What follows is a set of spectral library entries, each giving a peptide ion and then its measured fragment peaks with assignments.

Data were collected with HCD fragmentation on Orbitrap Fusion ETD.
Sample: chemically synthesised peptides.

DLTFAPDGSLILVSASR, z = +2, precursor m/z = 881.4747
- Peak: 120.081, Intensity: 3.7 [F immonium]
- Peak: 134.961, Intensity: 3.2
- Peak: 135.073, Intensity: 1.9
- Peak: 175.119, Intensity: 1.2 [y1]
- Peak: 201.123, Intensity: 6.4 [a2]
- Peak: 213.087, Intensity: 1.5 [int. PD]
- Peak: 219.114, Intensity: 1.1 [int. FA]
- Peak: 221.128, Intensity: 3.8 [int. TF-CO]
- Peak: 229.118, Intensity: 8.9 [b2]
- Peak: 231.113, Intensity: 2.4 [int. TF-H2O]
- Peak: 243.117, Intensity: 2.2
- Peak: 249.123, Intensity: 8.1 [int. TF]
- Peak: 255.134, Intensity: 1.1
- Peak: 262.152, Intensity: 1.5 [y2]
- Peak: 266.149, Intensity: 1.2
- Peak: 284.161, Intensity: 1.7
- Peak: 312.155, Intensity: 25.2 [b3-H2O]
- Peak: 320.160, Intensity: 3.8 [int. TFA]
- Peak: 330.166, Intensity: 15.7 [b3]
- Peak: 333.188, Intensity: 2.1 [y3]
- Peak: 334.140, Intensity: 4.7
- Peak: 338.171, Intensity: 1.5
- Peak: 344.197, Intensity: 1.3
- Peak: 356.182, Intensity: 3.0
- Peak: 372.191, Intensity: 1.1
- Peak: 383.193, Intensity: 3.7
- Peak: 401.202, Intensity: 1.9
- Peak: 414.203, Intensity: 1.1
- Peak: 417.167, Intensity: 2.5
- Peak: 420.220, Intensity: 11.3 [y4]
- Peak: 431.231, Intensity: 3.2
- Peak: 435.187, Intensity: 7.1
- Peak: 449.241, Intensity: 1.4 [a4]
- Peak: 452.212, Intensity: 1.1
- Peak: 459.224, Intensity: 17.1 [b4-H2O]
- Peak: 461.239, Intensity: 1.3
- Peak: 470.223, Intensity: 1.8 [int. PDGSL]
- Peak: 477.234, Intensity: 4.1 [b4]
- Peak: 485.239, Intensity: 2.6
- Peak: 502.266, Intensity: 2.7 [y5-NH3]
- Peak: 503.252, Intensity: 2.3
- Peak: 504.248, Intensity: 1.3
- Peak: 519.289, Intensity: 5.5 [y5]
- Peak: 520.279, Intensity: 6.2 [a5]
- Peak: 530.261, Intensity: 7.3 [b5-H2O]
- Peak: 548.271, Intensity: 9.5 [b5]
- Peak: 583.306, Intensity: 2.7 [int. PDGSLI]
- Peak: 598.834, Intensity: 1.3 [y12-H2O^2]
- Peak: 607.840, Intensity: 16.6 [y12^2]
- Peak: 632.372, Intensity: 10.2 [y6]
- Peak: 643.359, Intensity: 6.9 [y13^2]
- Peak: 696.391, Intensity: 1.3
- Peak: 745.457, Intensity: 6.0 [y7]
- Peak: 795.458, Intensity: 1.1
- Peak: 849.430, Intensity: 1.1
- Peak: 849.932, Intensity: 1.6
- Peak: 858.542, Intensity: 3.0 [y8]
- Peak: 945.571, Intensity: 1.9 [y9]
- Peak: 1002.594, Intensity: 11.0 [y10]
- Peak: 1117.621, Intensity: 4.7 [y11]
- Peak: 1196.663, Intensity: 2.3 [y12-H2O]
- Peak: 1214.673, Intensity: 100.0 [y12]
- Peak: 1285.712, Intensity: 16.7 [y13]
- Peak: 1432.787, Intensity: 4.9 [y14]
How sure: 99%

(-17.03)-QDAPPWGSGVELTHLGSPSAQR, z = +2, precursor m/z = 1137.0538
- Peak: 104.682, Intensity: 1.3
- Peak: 110.072, Intensity: 1.5 [H immonium]
- Peak: 126.337, Intensity: 9.3
- Peak: 126.393, Intensity: 4.7
- Peak: 132.211, Intensity: 1.7
- Peak: 147.421, Intensity: 2.3
- Peak: 147.453, Intensity: 2.5
- Peak: 147.463, Intensity: 3.1
- Peak: 147.483, Intensity: 2.3
- Peak: 147.494, Intensity: 2.5
- Peak: 155.750, Intensity: 2.0
- Peak: 175.118, Intensity: 3.6 [y1]
- Peak: 178.203, Intensity: 7.2
- Peak: 178.222, Intensity: 14.9
- Peak: 312.155, Intensity: 9.3
- Peak: 334.751, Intensity: 2.8
- Peak: 353.198, Intensity: 8.1
- Peak: 381.195, Intensity: 2.6 [int. PPW]
- Peak: 395.155, Intensity: 11.8 [b4]
- Peak: 558.298, Intensity: 19.1 [y5]
- Peak: 645.331, Intensity: 12.3 [y6]
- Peak: 650.291, Intensity: 10.7 [a6]
- Peak: 678.294, Intensity: 4.4 [b6]
- Peak: 702.357, Intensity: 30.4 [y7]
- Peak: 735.317, Intensity: 9.9 [b7]
- Peak: 769.895, Intensity: 3.4 [y15^2]
- Peak: 798.411, Intensity: 12.7 [y16^2]
- Peak: 810.377, Intensity: 3.8
- Peak: 815.434, Intensity: 20.1 [y8]
- Peak: 939.978, Intensity: 4.9 [y18^2]
- Peak: 952.497, Intensity: 23.1 [y9]
- Peak: 979.482, Intensity: 2.8 [y19-H2O^2]
- Peak: 979.998, Intensity: 4.2 [y19-NH3^2]
- Peak: 988.503, Intensity: 100.0 [y19^2]
- Peak: 1024.020, Intensity: 39.9 [y20^2]
- Peak: 1053.549, Intensity: 19.8 [y10]
- Peak: 1119.049, Intensity: 7.8
- Peak: 1128.049, Intensity: 35.5 [precursor-H2O^2]
- Peak: 1166.625, Intensity: 10.9 [y11]
- Peak: 1295.666, Intensity: 17.4 [y12]
- Peak: 1440.674, Intensity: 2.9 [b14-H2O]
- Peak: 1451.765, Intensity: 9.6 [y14]
- Peak: 1458.684, Intensity: 3.3 [b14]
- Peak: 1538.800, Intensity: 2.9 [y15]
- Peak: 1571.743, Intensity: 4.5 [b15]
- Peak: 1572.770, Intensity: 3.3 [b15 M+1]
- Peak: 1595.809, Intensity: 18.2 [y16]
- Peak: 1715.773, Intensity: 3.7
- Peak: 1878.943, Intensity: 4.5 [y18]
How sure: 99%

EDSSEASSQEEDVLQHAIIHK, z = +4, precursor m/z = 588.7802
- Peak: 101.071, Intensity: 14.4 [Q immonium]
- Peak: 102.055, Intensity: 23.8 [a1]
- Peak: 110.072, Intensity: 19.3 [H immonium]
- Peak: 120.081, Intensity: 9.5
- Peak: 129.066, Intensity: 9.5
- Peak: 129.102, Intensity: 9.7 [y1-H2O]
- Peak: 147.113, Intensity: 16.6 [y1]
- Peak: 159.113, Intensity: 12.2
- Peak: 175.072, Intensity: 12.6 [int. SS]
- Peak: 181.060, Intensity: 15.1
- Peak: 187.108, Intensity: 10.7
- Peak: 199.071, Intensity: 28.8
- Peak: 216.097, Intensity: 15.6 [int. SQ]
- Peak: 217.082, Intensity: 18.4 [a2]
- Peak: 227.066, Intensity: 20.2 [b2-H2O]
- Peak: 241.081, Intensity: 10.3
- Peak: 245.077, Intensity: 10.4 [b2]
- Peak: 266.163, Intensity: 11.9 [y2-H2O]
- Peak: 284.171, Intensity: 28.1 [y2]
- Peak: 286.102, Intensity: 13.8
- Peak: 288.119, Intensity: 12.2 [int. SEA]
- Peak: 314.098, Intensity: 11.9 [b3-H2O]
- Peak: 355.124, Intensity: 11.6
- Peak: 365.109, Intensity: 12.8
- Peak: 383.119, Intensity: 20.7
- Peak: 397.255, Intensity: 17.7 [y3]
- Peak: 401.127, Intensity: 13.5 [b4-H2O]
- Peak: 480.294, Intensity: 26.9 [y8^2]
- Peak: 510.343, Intensity: 11.9 [y4]
- Peak: 512.161, Intensity: 17.9
- Peak: 514.608, Intensity: 12.7
- Peak: 514.941, Intensity: 19.5
- Peak: 529.829, Intensity: 19.2 [y9^2]
- Peak: 530.173, Intensity: 19.1 [b5-H2O]
- Peak: 543.949, Intensity: 10.0
- Peak: 548.184, Intensity: 15.3 [b5]
- Peak: 566.958, Intensity: 11.0
- Peak: 581.378, Intensity: 12.5 [y5]
- Peak: 601.210, Intensity: 15.6 [b6-H2O]
- Peak: 603.345, Intensity: 9.4
- Peak: 619.219, Intensity: 16.4 [b6]
- Peak: 642.855, Intensity: 19.9 [y11-H2O^2]
- Peak: 651.863, Intensity: 71.0 [y11^2]
- Peak: 670.232, Intensity: 11.5
- Peak: 688.244, Intensity: 20.6 [b7-H2O]
- Peak: 707.376, Intensity: 35.1 [y12-H2O^2]
- Peak: 716.383, Intensity: 100.0 [y12^2]
- Peak: 718.436, Intensity: 28.6 [y6]
- Peak: 759.436, Intensity: 9.2
- Peak: 760.436, Intensity: 9.4
- Peak: 762.892, Intensity: 13.9
- Peak: 771.414, Intensity: 15.0 [y13-H2O^2]
- Peak: 771.901, Intensity: 46.2 [y13-NH3^2]
- Peak: 780.415, Intensity: 16.5 [y13^2]
- Peak: 780.911, Intensity: 20.0 [y13^2 M+1]
- Peak: 797.903, Intensity: 11.6
- Peak: 823.929, Intensity: 19.1 [y14^2]
- Peak: 841.425, Intensity: 10.6
- Peak: 846.497, Intensity: 13.4 [y7]
- Peak: 867.441, Intensity: 13.6 [y15^2]
- Peak: 867.947, Intensity: 17.2 [y15^2 M+1]
- Peak: 902.965, Intensity: 9.7 [y16^2]
- Peak: 959.588, Intensity: 14.5 [y8]
- Peak: 990.524, Intensity: 10.4
How sure: 99%

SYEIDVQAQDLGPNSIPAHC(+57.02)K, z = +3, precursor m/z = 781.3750
- Peak: 127.086, Intensity: 4.2
- Peak: 136.075, Intensity: 3.6 [Y immonium]
- Peak: 143.118, Intensity: 9.6
- Peak: 155.082, Intensity: 6.9
- Peak: 171.112, Intensity: 5.2
- Peak: 178.222, Intensity: 4.2
- Peak: 212.102, Intensity: 6.9
- Peak: 223.108, Intensity: 57.2 [a2]
- Peak: 228.133, Intensity: 5.4
- Peak: 244.165, Intensity: 17.2
- Peak: 251.103, Intensity: 25.9 [b2]
- Peak: 281.124, Intensity: 4.0 [int. PNS-H2O]
- Peak: 299.135, Intensity: 6.3 [int. PNS]
- Peak: 307.143, Intensity: 5.9 [y2]
- Peak: 331.198, Intensity: 7.6
- Peak: 343.160, Intensity: 3.8 [int. DVQ]
- Peak: 354.213, Intensity: 4.5
- Peak: 358.162, Intensity: 4.7 [int. EID]
- Peak: 380.145, Intensity: 23.1 [b3]
- Peak: 388.220, Intensity: 10.8
- Peak: 441.245, Intensity: 4.8
- Peak: 444.200, Intensity: 7.4 [y3]
- Peak: 451.229, Intensity: 6.8
- Peak: 469.239, Intensity: 4.1
- Peak: 501.303, Intensity: 5.0
- Peak: 512.256, Intensity: 3.6 [y9^2]
- Peak: 540.766, Intensity: 4.0 [y10^2]
- Peak: 588.337, Intensity: 12.4
- Peak: 612.291, Intensity: 47.6 [y5]
- Peak: 656.980, Intensity: 4.7
- Peak: 658.825, Intensity: 8.5
- Peak: 659.371, Intensity: 14.1
- Peak: 667.833, Intensity: 74.9
- Peak: 678.332, Intensity: 6.1
- Peak: 678.826, Intensity: 9.1
- Peak: 687.339, Intensity: 18.4
- Peak: 696.343, Intensity: 100.0
- Peak: 730.413, Intensity: 17.0
- Peak: 754.375, Intensity: 5.8 [y14^2]
- Peak: 754.872, Intensity: 6.7 [y14^2 M+1]
- Peak: 763.380, Intensity: 5.6
- Peak: 763.893, Intensity: 5.8
- Peak: 772.391, Intensity: 34.4
- Peak: 804.350, Intensity: 4.4
- Peak: 809.391, Intensity: 5.1 [y15-H2O^2]
- Peak: 809.889, Intensity: 7.0 [y15-NH3^2]
- Peak: 818.398, Intensity: 6.1 [y15^2]
- Peak: 867.936, Intensity: 5.5 [y16^2]
- Peak: 877.479, Intensity: 20.7
- Peak: 925.444, Intensity: 13.3 [y17^2]
- Peak: 981.992, Intensity: 8.1 [y18^2]
- Peak: 984.961, Intensity: 4.5
- Peak: 1006.516, Intensity: 15.0
- Peak: 1023.502, Intensity: 9.9 [y9]
- Peak: 1024.490, Intensity: 6.0 [y9 M+1]
- Peak: 1046.504, Intensity: 7.5 [y19^2]
- Peak: 1080.522, Intensity: 14.1 [y10]
- Peak: 1093.550, Intensity: 20.7
- Peak: 1180.582, Intensity: 12.5
- Peak: 1193.604, Intensity: 5.7 [y11]
- Peak: 1237.608, Intensity: 11.9
- Peak: 1308.625, Intensity: 4.7 [y12]
- Peak: 1334.647, Intensity: 5.2
- Peak: 1391.687, Intensity: 7.0
How sure: 99%

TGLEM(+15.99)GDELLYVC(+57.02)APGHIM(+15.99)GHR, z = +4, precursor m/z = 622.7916
- Peak: 110.071, Intensity: 5.8 [H immonium]
- Peak: 120.080, Intensity: 9.5
- Peak: 129.102, Intensity: 7.6
- Peak: 133.043, Intensity: 6.3 [C(cam) immonium]
- Peak: 136.076, Intensity: 75.6 [Y immonium]
- Peak: 147.113, Intensity: 3.5
- Peak: 173.092, Intensity: 3.3
- Peak: 175.119, Intensity: 9.8 [y1]
- Peak: 178.214, Intensity: 9.4
- Peak: 199.107, Intensity: 3.0
- Peak: 204.080, Intensity: 10.4 [int. C(+57.02)A-CO]
- Peak: 232.075, Intensity: 9.9 [int. C(+57.02)A]
- Peak: 235.144, Intensity: 19.8 [int. YV-CO]
- Peak: 240.132, Intensity: 5.5
- Peak: 249.159, Intensity: 6.3 [int. LY-CO]
- Peak: 260.107, Intensity: 8.9 [int. VC(+57.02)]
- Peak: 263.138, Intensity: 8.9 [int. YV]
- Peak: 277.155, Intensity: 7.6 [int. LY]
- Peak: 383.692, Intensity: 6.9 [y6^2]
- Peak: 384.510, Intensity: 3.3 [y10^3]
- Peak: 410.175, Intensity: 14.7
- Peak: 412.209, Intensity: 3.1
- Peak: 417.534, Intensity: 11.9 [y11^3]
- Peak: 423.168, Intensity: 7.0 [int. YVC(+57.02)]
- Peak: 428.730, Intensity: 13.7 [y8-CH4SO^2]
- Peak: 430.228, Intensity: 8.3
- Peak: 460.730, Intensity: 75.8 [y8^2]
- Peak: 464.250, Intensity: 8.7 [y9-CH4SO^2]
- Peak: 487.256, Intensity: 7.8
- Peak: 496.247, Intensity: 35.1 [y9^2]
- Peak: 516.236, Intensity: 6.8 [y4]
- Peak: 538.258, Intensity: 3.3
- Peak: 544.263, Intensity: 16.5 [y10-CH4SO^2]
- Peak: 567.263, Intensity: 7.5
- Peak: 567.752, Intensity: 10.0 [y10-NH3^2]
- Peak: 576.263, Intensity: 100.0 [y10^2]
- Peak: 593.807, Intensity: 12.0 [y11-CH4SO^2]
- Peak: 617.297, Intensity: 3.6
- Peak: 625.799, Intensity: 51.9 [y11^2]
- Peak: 629.323, Intensity: 6.7 [y5]
- Peak: 640.327, Intensity: 10.4
- Peak: 675.327, Intensity: 13.4 [y12-CH4SO^2]
- Peak: 707.330, Intensity: 57.7 [y12^2]
- Peak: 720.284, Intensity: 6.0 [b7]
- Peak: 730.389, Intensity: 3.1
- Peak: 763.870, Intensity: 9.4 [y13^2]
- Peak: 778.384, Intensity: 3.1
- Peak: 778.890, Intensity: 3.7
- Peak: 785.335, Intensity: 3.7 [b8-CH4SO]
- Peak: 823.392, Intensity: 3.4 [y7]
- Peak: 831.319, Intensity: 8.5 [b8-H2O]
- Peak: 849.329, Intensity: 32.0 [b8]
- Peak: 856.458, Intensity: 17.2 [y8-CH4SO]
- Peak: 876.453, Intensity: 3.2
- Peak: 898.413, Intensity: 3.2 [b9-CH4SO]
- Peak: 920.450, Intensity: 36.0 [y8]
- Peak: 934.404, Intensity: 5.9
- Peak: 944.388, Intensity: 13.0
- Peak: 945.413, Intensity: 7.4
- Peak: 958.532, Intensity: 3.5
- Peak: 962.412, Intensity: 38.8 [b9]
- Peak: 991.493, Intensity: 5.8 [y9]
- Peak: 1057.484, Intensity: 14.3 [b10-H2O]
- Peak: 1075.500, Intensity: 21.2 [b10]
How sure: 99%

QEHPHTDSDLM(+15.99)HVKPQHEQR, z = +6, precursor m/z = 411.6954
- Peak: 101.071, Intensity: 3.6 [a1]
- Peak: 102.055, Intensity: 11.6 [E immonium]
- Peak: 110.071, Intensity: 100.0 [H immonium]
- Peak: 129.066, Intensity: 3.9
- Peak: 129.102, Intensity: 42.7
- Peak: 130.086, Intensity: 3.4
- Peak: 136.075, Intensity: 4.0
- Peak: 147.113, Intensity: 9.5
- Peak: 166.061, Intensity: 3.9
- Peak: 175.120, Intensity: 16.9 [y1]
- Peak: 178.214, Intensity: 8.3
- Peak: 207.124, Intensity: 4.3 [int. HP-CO]
- Peak: 209.139, Intensity: 10.3 [int. HV-CO]
- Peak: 221.103, Intensity: 15.8
- Peak: 226.119, Intensity: 4.3 [int. PQ]
- Peak: 235.119, Intensity: 30.3 [int. HP]
- Peak: 237.135, Intensity: 13.3 [int. HV]
- Peak: 240.097, Intensity: 4.0 [b2-H2O]
- Peak: 249.098, Intensity: 9.0 [int. EH-H2O]
- Peak: 267.108, Intensity: 3.9 [int. EH]
- Peak: 272.173, Intensity: 4.1
- Peak: 276.451, Intensity: 3.2
- Peak: 285.143, Intensity: 8.2 [y4^2]
- Peak: 292.140, Intensity: 4.6
- Peak: 292.634, Intensity: 10.4
- Peak: 303.178, Intensity: 26.5 [y2]
- Peak: 350.146, Intensity: 10.1
- Peak: 354.168, Intensity: 3.8
- Peak: 377.156, Intensity: 9.9 [b3-H2O]
- Peak: 378.141, Intensity: 19.9 [b3-NH3]
- Peak: 381.202, Intensity: 3.3
- Peak: 386.875, Intensity: 32.1 [y9^3]
- Peak: 395.526, Intensity: 3.3
- Peak: 397.699, Intensity: 23.1 [y6^2]
- Peak: 408.880, Intensity: 10.4
- Peak: 414.555, Intensity: 16.9
- Peak: 414.667, Intensity: 15.8 [b7-NH3^2]
- Peak: 418.219, Intensity: 3.3
- Peak: 432.221, Intensity: 23.9 [y3]
- Peak: 435.887, Intensity: 4.6 [y10^3]
- Peak: 436.560, Intensity: 3.5
- Peak: 449.180, Intensity: 9.0
- Peak: 451.195, Intensity: 4.3 [int. PHTD]
- Peak: 452.587, Intensity: 3.1
- Peak: 458.185, Intensity: 9.9 [b8-NH3^2]
- Peak: 461.746, Intensity: 11.7 [y7^2]
- Peak: 482.230, Intensity: 3.5
- Peak: 506.696, Intensity: 12.3
- Peak: 507.191, Intensity: 4.4
- Peak: 511.280, Intensity: 13.2 [y8^2]
- Peak: 515.205, Intensity: 4.4
- Peak: 515.700, Intensity: 28.2 [b9-NH3^2]
- Peak: 516.195, Intensity: 13.5 [b9-NH3^2 M+1]
- Peak: 569.280, Intensity: 21.6 [y4]
- Peak: 579.807, Intensity: 15.2 [y9^2]
- Peak: 612.251, Intensity: 4.3 [b5-NH3]
- Peak: 621.327, Intensity: 3.4
- Peak: 653.253, Intensity: 3.7 [int. PHTDSD]
- Peak: 697.335, Intensity: 4.0 [y5]
- Peak: 794.391, Intensity: 30.2 [y6]
- Peak: 922.482, Intensity: 7.7 [y7]
- Peak: 923.491, Intensity: 8.1 [y7 M+1]
- Peak: 1021.548, Intensity: 3.2 [y8]
- Peak: 1030.390, Intensity: 3.5 [b9-NH3]
How sure: 99%